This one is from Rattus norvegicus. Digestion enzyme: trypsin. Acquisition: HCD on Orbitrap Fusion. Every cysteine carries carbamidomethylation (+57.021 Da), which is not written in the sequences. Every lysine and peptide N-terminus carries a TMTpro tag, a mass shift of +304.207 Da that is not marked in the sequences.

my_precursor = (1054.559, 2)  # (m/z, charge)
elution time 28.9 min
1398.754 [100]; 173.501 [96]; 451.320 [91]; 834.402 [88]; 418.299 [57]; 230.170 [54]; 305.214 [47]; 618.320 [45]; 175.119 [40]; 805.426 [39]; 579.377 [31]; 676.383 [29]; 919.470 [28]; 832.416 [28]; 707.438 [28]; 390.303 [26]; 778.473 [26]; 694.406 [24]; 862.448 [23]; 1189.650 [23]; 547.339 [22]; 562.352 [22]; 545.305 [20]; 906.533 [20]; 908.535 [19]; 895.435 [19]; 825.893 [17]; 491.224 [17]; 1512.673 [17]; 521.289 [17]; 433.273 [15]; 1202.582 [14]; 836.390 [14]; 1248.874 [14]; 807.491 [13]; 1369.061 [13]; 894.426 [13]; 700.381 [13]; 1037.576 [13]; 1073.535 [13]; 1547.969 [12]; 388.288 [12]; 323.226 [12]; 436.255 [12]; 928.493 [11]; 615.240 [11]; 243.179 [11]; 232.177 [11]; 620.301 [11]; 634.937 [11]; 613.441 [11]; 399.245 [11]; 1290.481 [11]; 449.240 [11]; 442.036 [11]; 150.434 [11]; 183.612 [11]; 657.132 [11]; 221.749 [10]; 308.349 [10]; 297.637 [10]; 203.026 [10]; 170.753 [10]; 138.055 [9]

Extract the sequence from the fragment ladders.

The 2+ precursor at m/z 1054.559 corresponds to a neutral mass of 2107.103 Da.

From a start of water plus a proton (19.018), the y ions read from the C-terminal end:
y1 451.320: +432.302 = K(+304.21)
y2 579.377: +128.057 = Q
y3 707.438: +128.061 = Q
y4 778.473: +71.035 = A
y5 906.533: +128.060 = Q
y? 1189.650: +283.117 = a gap (could be P + W, in either order)
Last y ion to MH+: 918.46 = a gap, not read here

In the b series, reading runs from the N-terminus and begins at a proton (1.007):
b1 418.299: +417.292 = L/I with the terminal +304.21
b2 547.339: +129.040 = E
b3 676.383: +129.044 = E
b4 805.426: +129.043 = E
b5 862.448: +57.022 = G
b6 919.470: +57.022 = G
b8 1073.535: +154.065 = a gap (could be G + P, in either order)
b9 1202.582: +129.047 = E

Partial sequence: LEEEGG[154.065]EQAQQK. Leu and Ile weigh the same, so both are written L.

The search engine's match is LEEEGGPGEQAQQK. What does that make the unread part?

PG weighs 154.074, for the gap of 154.065.
Calculated mass 2107.104 Da; observed 2107.103 Da.

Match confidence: 99%
Peak annotations:
ion	m/z
intact tag	305.214
a1	390.303
b1	418.299
y1	451.320
b2	547.339
y2-NH3	562.352
y2	579.377
b3	676.383
y3	707.438
y4	778.473
b4	805.426
b5	862.448
y5	906.533
b6	919.470
b8	1073.535
y8	1189.650
b9	1202.582